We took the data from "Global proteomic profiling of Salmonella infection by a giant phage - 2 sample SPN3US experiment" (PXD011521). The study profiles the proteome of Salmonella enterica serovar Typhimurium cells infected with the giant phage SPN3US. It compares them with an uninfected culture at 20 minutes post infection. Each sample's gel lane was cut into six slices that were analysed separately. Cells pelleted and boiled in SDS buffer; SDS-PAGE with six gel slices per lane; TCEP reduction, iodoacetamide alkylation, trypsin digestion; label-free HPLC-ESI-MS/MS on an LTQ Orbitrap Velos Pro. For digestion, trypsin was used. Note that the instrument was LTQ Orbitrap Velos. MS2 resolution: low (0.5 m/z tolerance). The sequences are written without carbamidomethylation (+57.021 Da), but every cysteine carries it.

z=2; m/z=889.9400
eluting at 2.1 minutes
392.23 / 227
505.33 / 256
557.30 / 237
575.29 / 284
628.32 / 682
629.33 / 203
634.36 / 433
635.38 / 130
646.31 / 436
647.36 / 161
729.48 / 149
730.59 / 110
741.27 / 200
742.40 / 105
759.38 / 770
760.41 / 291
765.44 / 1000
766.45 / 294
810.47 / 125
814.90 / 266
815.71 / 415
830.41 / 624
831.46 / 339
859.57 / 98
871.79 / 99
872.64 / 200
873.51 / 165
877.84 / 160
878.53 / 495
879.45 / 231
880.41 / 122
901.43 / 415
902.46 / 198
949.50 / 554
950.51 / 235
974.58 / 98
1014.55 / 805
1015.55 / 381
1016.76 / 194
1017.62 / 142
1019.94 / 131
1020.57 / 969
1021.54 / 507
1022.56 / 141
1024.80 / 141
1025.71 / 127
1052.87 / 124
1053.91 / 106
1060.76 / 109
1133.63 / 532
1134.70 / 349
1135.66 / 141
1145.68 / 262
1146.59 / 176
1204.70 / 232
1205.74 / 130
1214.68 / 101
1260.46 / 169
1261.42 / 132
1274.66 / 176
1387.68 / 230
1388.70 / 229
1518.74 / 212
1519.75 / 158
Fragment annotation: y3 = 392.23 | y4 = 505.33 | b5-18 = 557.30 | b5 = 575.29 | b6-18 = 628.32 | y5 = 634.36 | y5 isotope = 635.38 | b6 = 646.31 | b6 isotope = 647.36 | b7 = 759.38 | b7 isotope = 760.41 | y6 = 765.44 | y6 isotope = 766.45 | b8 = 830.41 | b8 isotope = 831.46 | y7 = 878.53 | y7 isotope = 879.45 | b9 = 901.43 | b9 isotope = 902.46 | y8 = 949.50 | y8 isotope = 950.51 | b10 = 1014.55 | b10 isotope = 1015.55 | y9 = 1020.57 | y9 isotope = 1021.54 | y10 = 1133.63 | y10 isotope = 1134.70 | b11 = 1145.68 | b11 isotope = 1146.59 | y11 = 1204.70 | y11 isotope = 1205.74 | b12 = 1274.66 | b13 = 1387.68 | b13 isotope = 1388.70 | b14 = 1518.74 | b14 isotope = 1519.75
Candidate: [-17.0265]-QTFNTAIAAIMELMNK 99%
PTMs: cyclisation to pyroglutamate on the N-terminus
Mass error: -5.0 ppm
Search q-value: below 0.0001
Measured neutral mass: 1777.865 Da